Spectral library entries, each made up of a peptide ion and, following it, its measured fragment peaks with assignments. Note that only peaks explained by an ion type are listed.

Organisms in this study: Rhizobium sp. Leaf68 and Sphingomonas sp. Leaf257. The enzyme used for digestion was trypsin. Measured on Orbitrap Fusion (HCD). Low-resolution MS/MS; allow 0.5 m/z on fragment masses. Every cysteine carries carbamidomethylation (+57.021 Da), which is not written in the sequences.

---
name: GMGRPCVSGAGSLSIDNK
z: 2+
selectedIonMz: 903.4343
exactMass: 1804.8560
masses: [129.1, 261.1, 376.2, 402.2, 489.2, 576.3, 659.4, 758.5, 809.7, 894.8, 973.5]
heights: [580, 1000, 412, 337, 256, 336, 259, 232, 228, 897, 249]
assignment: ["y1-H2O", "y2", "y3", "b4", "y4", "y5", "b6 or b14^2", "b7 or y7-H2O", "y16^2", "parent-H2O^2", "b10"]
Conf.: 99%

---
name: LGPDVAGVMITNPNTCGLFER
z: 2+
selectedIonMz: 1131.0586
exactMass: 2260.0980
masses: [175.0, 365.2, 383.2, 451.2, 454.3, 482.3, 525.3, 553.2, 592.4, 610.4, 621.3, 709.4, 710.4, 781.4, 822.3, 840.5, 1093.5, 1094.5]
heights: [340, 378, 591, 373, 1000, 362, 312, 380, 325, 298, 305, 514, 307, 321, 313, 449, 985, 479]
assignment: ["y1", "b4-H2O", "b4", "y3", "a5", "b5", "a6", "b6", "b7-H2O", "b7", "y5", "b8", "b8 13C", "y6", "b9-H2O", "b9", "y9", "y9 13C"]
Conf.: 99%

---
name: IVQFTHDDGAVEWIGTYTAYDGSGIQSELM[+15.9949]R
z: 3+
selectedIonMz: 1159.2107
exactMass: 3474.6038
masses: [136.1, 159.1, 175.1, 213.1, 322.1, 326.3, 435.2, 564.3, 592.4, 651.3, 657.0, 686.4, 750.0, 779.3, 780.4, 806.4, 885.5, 949.5, 1013.4, 1084.5, 1085.6, 1093.5]
heights: [259, 1000, 178, 185, 231, 144, 366, 192, 279, 633, 416, 219, 523, 599, 141, 257, 200, 332, 150, 304, 201, 297]
assignment: ["immonium Y", "immonium W", "y1", "b2", "y2", "y5^2", "y3", "y4", "b11^2", "y5", "b12^2", "y12^2", "b13^2", "y6", "y6 13C", "b14^2", "b16^2", "y8", "b9", "b10", "b10 13C", "y10"]
Conf.: 99%

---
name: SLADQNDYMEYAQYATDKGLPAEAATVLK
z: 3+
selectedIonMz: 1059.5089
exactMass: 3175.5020
masses: [129.0, 136.1, 173.1, 201.2, 244.0, 260.2, 272.1, 315.1, 341.2, 359.1, 387.2, 450.2, 454.2, 599.3, 707.3, 743.0, 744.3, 824.6, 888.4, 899.5, 900.5, 924.1, 930.9, 1005.9, 1069.9, 1135.8, 1217.4]
heights: [124, 88, 1000, 750, 76, 85, 178, 110, 75, 138, 164, 131, 79, 121, 107, 181, 84, 243, 155, 427, 222, 218, 90, 497, 367, 173, 130]
assignment: ["y1-H2O", "immonium Y", "a2", "b2", "a3", "y2", "b3", "b6^2", "y3-H2O", "y3", "b4", "y9^2", "b8^2", "y12^2", "y14^2", "y15^2", "b7", "y16^2", "y17^2 or y24^3", "y9", "y9 13C", "y18^2 or b16-H2O^2", "y25^3", "y19^2", "y20^2", "y21^2", "y22^2"]
Conf.: 99%

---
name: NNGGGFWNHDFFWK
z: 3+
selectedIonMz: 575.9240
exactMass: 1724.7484
masses: [120.1, 129.1, 130.1, 147.1, 159.1, 167.1, 212.0, 229.1, 333.2, 440.4, 480.1, 497.2, 590.4, 627.4, 664.0, 692.5, 721.0, 742.4, 749.5, 879.4, 993.5]
heights: [1000, 352, 399, 461, 982, 177, 502, 326, 507, 208, 407, 253, 685, 458, 316, 495, 347, 270, 459, 241, 330]
assignment: ["immonium F", "y1-H2O", "y1-NH3", "y1", "immonium W", "y2^2", "b2-NH3", "b2", "y2", "y6^2", "y3", "y7^2", "y8^2", "y4", "y9^2", "y10^2", "y11^2", "y5", "y12^2", "y6", "y7"]
Conf.: 99%